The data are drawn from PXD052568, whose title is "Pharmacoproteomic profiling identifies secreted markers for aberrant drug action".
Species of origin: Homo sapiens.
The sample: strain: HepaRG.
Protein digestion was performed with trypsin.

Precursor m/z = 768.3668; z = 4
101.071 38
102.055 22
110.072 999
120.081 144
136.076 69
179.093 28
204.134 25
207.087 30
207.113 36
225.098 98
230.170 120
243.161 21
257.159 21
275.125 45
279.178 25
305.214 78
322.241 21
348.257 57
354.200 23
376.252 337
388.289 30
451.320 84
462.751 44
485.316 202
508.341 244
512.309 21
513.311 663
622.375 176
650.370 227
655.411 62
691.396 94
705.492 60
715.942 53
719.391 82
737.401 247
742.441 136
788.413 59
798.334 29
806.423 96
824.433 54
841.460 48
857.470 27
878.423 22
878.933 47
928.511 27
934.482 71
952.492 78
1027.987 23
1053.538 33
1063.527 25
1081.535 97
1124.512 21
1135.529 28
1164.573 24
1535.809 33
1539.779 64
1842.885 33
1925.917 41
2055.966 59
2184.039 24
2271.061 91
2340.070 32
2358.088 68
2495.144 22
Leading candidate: [+304.2071]-AHHSSQEM[+15.9949]SSEYREYADSFGK[+304.2071]
Confidence: very strong
PTMs: a TMTpro tag on the N-terminus, oxidation on M8 and a TMTpro tag on K21
Chemical formula: C119[13C]14H198N32[15N]4O45S
Matched intensity: 80%
Cleavages seen: 16 of 20
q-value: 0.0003
Observed mass: 3069.438 Da
Order taken from the database: S10-E11, Y12-Y15
Explained peaks:
immonium Q: 101.071
immonium E: 102.055
immonium H: 110.072
immonium F: 120.081
immonium Y: 136.076
internal-HS-H2O: 207.087
internal-HS: 225.098
b2++: 257.159
internal-HH: 275.125
intact tag: 305.214
a1: 348.257
b1: 376.252
y1: 451.320
a2: 485.316
y2: 508.341
b2: 513.311
a3: 622.375
b3: 650.370
y3: 655.411
b4-H2O: 719.391
b4: 737.401
y4: 742.441
b5-H2O: 806.423
b5: 824.433
y5: 857.470
y12++: 878.423
y6: 928.511
b6-H2O: 934.482
b6: 952.492
a7: 1053.538
b7-H2O: 1063.527
b7: 1081.535
b8-CH4SO: 1164.573
y10: 1539.779
y13: 1842.885
y14-CH4SO: 1925.917